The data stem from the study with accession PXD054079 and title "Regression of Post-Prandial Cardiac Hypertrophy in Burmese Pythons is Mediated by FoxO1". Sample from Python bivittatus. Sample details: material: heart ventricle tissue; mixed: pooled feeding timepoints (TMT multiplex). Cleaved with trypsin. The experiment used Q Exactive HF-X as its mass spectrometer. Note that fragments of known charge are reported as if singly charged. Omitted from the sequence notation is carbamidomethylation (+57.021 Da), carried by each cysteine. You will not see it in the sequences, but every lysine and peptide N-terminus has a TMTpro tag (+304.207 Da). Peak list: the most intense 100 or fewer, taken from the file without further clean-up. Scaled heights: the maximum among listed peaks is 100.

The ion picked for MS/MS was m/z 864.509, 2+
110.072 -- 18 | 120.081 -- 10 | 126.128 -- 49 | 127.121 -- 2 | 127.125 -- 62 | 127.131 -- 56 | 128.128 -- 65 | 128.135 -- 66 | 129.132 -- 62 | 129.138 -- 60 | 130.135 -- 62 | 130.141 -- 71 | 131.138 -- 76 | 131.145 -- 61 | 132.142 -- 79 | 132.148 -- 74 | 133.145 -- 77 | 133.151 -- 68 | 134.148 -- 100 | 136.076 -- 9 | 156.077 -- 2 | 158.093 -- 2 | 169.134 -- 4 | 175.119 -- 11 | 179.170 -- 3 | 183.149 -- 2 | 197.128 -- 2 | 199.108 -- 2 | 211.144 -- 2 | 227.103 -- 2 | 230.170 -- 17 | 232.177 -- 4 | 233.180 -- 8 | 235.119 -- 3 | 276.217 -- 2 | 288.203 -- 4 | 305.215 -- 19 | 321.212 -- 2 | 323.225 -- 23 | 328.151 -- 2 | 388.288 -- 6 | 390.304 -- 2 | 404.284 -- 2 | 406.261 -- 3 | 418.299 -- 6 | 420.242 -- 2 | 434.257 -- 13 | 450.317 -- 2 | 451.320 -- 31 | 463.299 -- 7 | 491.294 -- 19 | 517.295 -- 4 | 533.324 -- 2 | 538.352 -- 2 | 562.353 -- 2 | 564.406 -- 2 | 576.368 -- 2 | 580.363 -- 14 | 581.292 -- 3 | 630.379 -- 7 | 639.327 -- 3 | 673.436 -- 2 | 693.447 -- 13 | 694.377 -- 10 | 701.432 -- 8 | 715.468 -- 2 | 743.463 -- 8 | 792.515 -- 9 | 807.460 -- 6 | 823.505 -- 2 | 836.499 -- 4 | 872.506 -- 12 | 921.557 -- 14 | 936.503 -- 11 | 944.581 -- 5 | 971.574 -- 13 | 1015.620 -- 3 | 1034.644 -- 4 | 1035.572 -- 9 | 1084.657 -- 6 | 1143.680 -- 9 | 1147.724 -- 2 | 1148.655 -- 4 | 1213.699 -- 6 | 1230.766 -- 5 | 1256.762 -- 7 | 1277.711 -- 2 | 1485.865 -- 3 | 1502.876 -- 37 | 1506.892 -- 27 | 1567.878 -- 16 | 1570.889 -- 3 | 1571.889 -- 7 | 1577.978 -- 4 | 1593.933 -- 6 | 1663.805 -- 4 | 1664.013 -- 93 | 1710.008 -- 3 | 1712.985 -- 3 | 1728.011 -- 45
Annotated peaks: tag reporter 126.128, tag reporter 127.121, tag reporter 127.125, tag reporter 127.131, tag reporter 128.128, tag reporter 128.135, tag reporter 129.132, tag reporter 129.138, tag reporter 130.135, tag reporter 130.141, tag reporter 131.138, tag reporter 131.145, tag reporter 132.142, tag reporter 132.148, tag reporter 133.145, tag reporter 133.151, tag reporter 134.148, cleaved tag 305.215, a1 406.261, b1 434.257, y1 451.320, b2-CH4SO 517.295, y2-H2O 562.353, y2 580.363, b2 581.292, b3-CH4SO 630.379, y3 693.447, b3 694.377, b4-CH4SO 743.463, y4 792.515, b4 807.460, b5-CH4SO 872.506, y5 921.557, b5 936.503, b6-CH4SO 971.574, y6 1034.644, b6 1035.572, b7-CH4SO 1084.657, y7 1147.724, b7 1148.655, b8-CH4SO 1213.699, y8-CH4SO 1230.766, prec 1728.011
Plausible peptides:
  EM[Oxidation]LIEVIEK (high, 99%)
Elemental formula: C65[13C]14H136N12[15N]4O23S
Calculated mass: 1727.0036 Da
Matched intensity: 75%
Bonds covered: 8 of 8
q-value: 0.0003
Protein match: AP-3 complex subunit beta-1-like (LOC103063922, A0A9F5JBH3)
Organism: Python bivittatus